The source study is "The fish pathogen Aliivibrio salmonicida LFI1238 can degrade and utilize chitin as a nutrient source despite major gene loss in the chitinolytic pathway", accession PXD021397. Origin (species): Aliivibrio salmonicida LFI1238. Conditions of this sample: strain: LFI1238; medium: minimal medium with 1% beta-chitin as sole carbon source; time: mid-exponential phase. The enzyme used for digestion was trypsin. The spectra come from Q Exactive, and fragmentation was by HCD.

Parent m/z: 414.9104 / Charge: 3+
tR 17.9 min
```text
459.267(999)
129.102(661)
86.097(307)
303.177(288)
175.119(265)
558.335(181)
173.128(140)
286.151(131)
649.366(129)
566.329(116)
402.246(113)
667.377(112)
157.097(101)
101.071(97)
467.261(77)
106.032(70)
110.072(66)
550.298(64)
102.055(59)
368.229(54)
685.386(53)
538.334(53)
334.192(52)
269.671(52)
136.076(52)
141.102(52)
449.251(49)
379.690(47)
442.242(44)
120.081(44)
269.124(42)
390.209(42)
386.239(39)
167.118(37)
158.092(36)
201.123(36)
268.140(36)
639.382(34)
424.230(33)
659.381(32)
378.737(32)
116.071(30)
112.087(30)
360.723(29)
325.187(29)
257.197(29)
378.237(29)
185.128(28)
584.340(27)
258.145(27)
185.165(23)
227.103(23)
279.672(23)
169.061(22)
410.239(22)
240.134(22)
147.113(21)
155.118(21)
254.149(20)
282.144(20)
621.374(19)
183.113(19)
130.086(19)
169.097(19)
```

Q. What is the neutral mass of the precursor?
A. First m/z − 1.00728, then × 3: 1241.709 Da.

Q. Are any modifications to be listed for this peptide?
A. Nope.

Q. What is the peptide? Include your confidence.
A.
1. EGLKGVTVGVQR, 99%

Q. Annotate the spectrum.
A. 459.267 (y4), 129.102 (int(GV-28)), 86.097 (L/I immonium), 303.177 (y2), 175.119 (y1), 558.335 (y5), 173.128 (int(VT-28)), 286.151 (y2-17), 566.329 (b6-18), 402.246 (y3), 667.377 (b7-18), 157.097 (int(GV)), 101.071 (Q immonium), 467.261 (b5-18), 102.055 (a1), 685.386 (b7), 334.192 (b7-18^2), 442.242 (y4-17), 386.239 (int(KGVT)), 158.092 (y1-17), 201.123 (int(VT)), 659.381 (y6), 112.087 (R-17 immonium), 584.340 (b6), 258.145 (int(GVT)), 279.672 (y5^2), 169.061 (b2-18), 410.239 (b4-18), 240.134 (int(GVT-18)), 282.144 (b3-18), 183.113 (int(VT-18))

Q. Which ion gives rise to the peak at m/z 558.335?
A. m/z 558.335 is labelled y5, which refers to the last 5 residues (VGVQR), charge 1+.

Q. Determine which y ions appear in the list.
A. y1, y2, y3, y4, y5 and y6.

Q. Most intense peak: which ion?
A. mz=459.267; ion=y4; description=the last 4 residues (GVQR), charge 1+